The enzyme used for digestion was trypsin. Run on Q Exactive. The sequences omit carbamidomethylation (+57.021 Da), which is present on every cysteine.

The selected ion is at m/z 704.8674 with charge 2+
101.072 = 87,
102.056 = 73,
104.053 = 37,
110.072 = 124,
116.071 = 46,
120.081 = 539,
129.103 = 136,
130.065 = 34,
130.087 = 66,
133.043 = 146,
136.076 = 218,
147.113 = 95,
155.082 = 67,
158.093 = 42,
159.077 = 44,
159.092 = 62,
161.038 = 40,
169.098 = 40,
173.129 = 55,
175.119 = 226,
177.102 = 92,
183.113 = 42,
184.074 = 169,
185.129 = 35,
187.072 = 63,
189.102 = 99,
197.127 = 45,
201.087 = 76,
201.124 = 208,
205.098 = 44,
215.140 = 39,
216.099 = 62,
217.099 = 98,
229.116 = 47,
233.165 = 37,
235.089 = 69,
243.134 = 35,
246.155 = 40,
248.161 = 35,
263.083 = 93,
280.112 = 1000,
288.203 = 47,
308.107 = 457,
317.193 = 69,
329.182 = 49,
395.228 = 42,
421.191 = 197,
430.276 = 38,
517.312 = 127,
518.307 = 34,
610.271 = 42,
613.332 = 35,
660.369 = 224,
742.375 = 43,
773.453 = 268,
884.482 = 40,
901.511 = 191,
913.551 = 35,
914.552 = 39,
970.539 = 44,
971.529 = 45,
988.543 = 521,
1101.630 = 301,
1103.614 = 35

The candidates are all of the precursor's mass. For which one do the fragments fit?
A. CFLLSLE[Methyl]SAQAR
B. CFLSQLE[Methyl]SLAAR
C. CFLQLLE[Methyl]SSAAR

Answer B: CFLSQLE[Methyl]SLAAR. Number of matched b and y ions: 6 for A, 12 for B and 7 for C.

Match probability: 0.90
Peaks accounted for: imm(Q) = 101.072; imm(F) = 120.081; a1 = 133.043; y1-NH3 = 158.093; internal-LS-CO = 173.129; y1 = 175.119; internal-LS-H2O = 183.113; internal-LA = 185.129; internal-LS = 201.124; internal-SQ = 216.099; y2 = 246.155; a2 = 280.112; b2 = 308.107; y3 = 317.193; internal-LSQ = 329.182; b3 = 421.191; y4 = 430.276; y5 = 517.312; y6 = 660.369; y7 = 773.453; y8-NH3 = 884.482; y8 = 901.511; y9-H2O = 970.539; y9 = 988.543; y10 = 1101.630